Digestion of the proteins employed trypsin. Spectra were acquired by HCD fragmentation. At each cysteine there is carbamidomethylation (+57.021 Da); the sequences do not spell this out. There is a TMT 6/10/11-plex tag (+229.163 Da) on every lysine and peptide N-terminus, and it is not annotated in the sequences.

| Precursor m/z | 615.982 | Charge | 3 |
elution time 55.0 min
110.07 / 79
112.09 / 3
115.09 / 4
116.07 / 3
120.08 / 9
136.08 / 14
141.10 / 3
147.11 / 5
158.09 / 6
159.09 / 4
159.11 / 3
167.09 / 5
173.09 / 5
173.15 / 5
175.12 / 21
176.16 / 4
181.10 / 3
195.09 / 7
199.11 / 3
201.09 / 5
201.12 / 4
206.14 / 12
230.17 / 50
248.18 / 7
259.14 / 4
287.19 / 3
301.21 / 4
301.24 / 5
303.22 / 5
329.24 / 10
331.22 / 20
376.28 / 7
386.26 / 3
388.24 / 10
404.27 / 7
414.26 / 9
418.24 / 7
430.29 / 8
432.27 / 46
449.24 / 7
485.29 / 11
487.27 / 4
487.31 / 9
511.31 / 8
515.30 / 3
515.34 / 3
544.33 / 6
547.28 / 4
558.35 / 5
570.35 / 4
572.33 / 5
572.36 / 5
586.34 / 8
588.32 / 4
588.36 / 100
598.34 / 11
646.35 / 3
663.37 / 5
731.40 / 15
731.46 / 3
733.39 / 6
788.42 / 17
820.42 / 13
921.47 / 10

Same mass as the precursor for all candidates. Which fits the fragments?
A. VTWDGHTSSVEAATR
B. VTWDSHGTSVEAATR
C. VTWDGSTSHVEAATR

Candidate A.

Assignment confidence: confident
Fragment ions: Imm-H (110.07); Imm-R-NH3 (112.09); y1-NH3 (158.09); Imm-W (159.09); y1 (175.12); intact tag (230.17); y2-NH3 (259.14); a1 (301.24); b1 (329.24); y4 (418.24); b2 (430.29); y5 (547.28); y6 (646.35); b4 (731.40); y7 (733.39); b5 (788.42); y8 (820.42); y9 (921.47)